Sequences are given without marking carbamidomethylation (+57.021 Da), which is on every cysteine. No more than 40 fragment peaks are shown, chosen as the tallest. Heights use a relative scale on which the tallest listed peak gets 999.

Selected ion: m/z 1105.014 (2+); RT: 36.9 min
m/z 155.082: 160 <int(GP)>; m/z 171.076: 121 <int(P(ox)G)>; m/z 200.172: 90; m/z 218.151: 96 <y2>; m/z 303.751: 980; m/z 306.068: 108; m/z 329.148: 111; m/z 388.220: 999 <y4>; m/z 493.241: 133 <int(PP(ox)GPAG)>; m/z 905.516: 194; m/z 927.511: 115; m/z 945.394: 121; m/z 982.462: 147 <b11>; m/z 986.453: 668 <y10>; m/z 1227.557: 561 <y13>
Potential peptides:
- GEVGPP(ox)GPAGFP(ox)GAP(ox)GQNGEP(ox)GAK | very low

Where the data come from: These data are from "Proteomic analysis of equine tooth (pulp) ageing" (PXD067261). Species of origin: Equus caballus. Experimental condition: material: dental pulp of cheek tooth; extract: guanidine hydrochloride extract. Protease: trypsin. Data acquired on Q Exactive HF.